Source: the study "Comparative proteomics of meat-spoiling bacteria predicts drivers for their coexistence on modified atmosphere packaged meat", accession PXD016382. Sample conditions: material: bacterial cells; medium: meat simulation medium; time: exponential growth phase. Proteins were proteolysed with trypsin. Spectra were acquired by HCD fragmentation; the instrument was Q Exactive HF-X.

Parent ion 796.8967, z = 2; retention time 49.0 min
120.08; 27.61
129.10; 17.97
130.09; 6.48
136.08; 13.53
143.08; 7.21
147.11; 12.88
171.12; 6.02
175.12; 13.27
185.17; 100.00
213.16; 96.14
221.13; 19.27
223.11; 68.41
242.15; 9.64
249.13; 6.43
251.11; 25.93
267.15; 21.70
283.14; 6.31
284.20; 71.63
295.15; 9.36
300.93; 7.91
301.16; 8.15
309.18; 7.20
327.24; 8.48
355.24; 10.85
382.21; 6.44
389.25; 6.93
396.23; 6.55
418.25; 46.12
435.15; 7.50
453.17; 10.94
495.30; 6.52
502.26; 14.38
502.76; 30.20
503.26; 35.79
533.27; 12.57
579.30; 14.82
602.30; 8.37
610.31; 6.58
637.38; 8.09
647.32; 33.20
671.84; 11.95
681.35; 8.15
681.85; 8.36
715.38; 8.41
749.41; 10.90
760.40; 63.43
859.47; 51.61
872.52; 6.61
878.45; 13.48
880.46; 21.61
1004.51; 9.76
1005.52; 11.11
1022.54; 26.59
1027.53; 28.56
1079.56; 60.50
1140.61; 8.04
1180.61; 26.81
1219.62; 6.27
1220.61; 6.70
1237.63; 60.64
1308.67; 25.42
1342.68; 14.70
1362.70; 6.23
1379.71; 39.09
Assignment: SYSDLFNETFNKK [99%]
Mods: none; Molecular formula: C72H105N17O24; Bond coverage: 7 of 12
Ions assigned: y1 147.11 | y3 389.25 | y5 637.38 | y7 880.46 | y8 1027.53 | y9 1140.61 | y11 1342.68 | y11²⁺ 671.84 | b2 251.11 | b4 453.17 | y1-H2O 129.10 | y1-NH3 130.09 | y10-H2O 1237.63 | b4-H2O 435.15 | a2 223.11 | immonium F 120.08 | immonium Y 136.08
Probably mixed in: IVAAGTGYVLNDGSVR (2+, m/z 796.44): y1 175.12 | b2 213.16 | b3 284.20 | b4 355.24 | y4 418.25 | y5 533.27 | y6 647.32 | y7 760.40 | y8 859.47 | y9 1022.54 | y10 1079.56 | y11 1180.61 | y13 1308.67 | y14 1379.71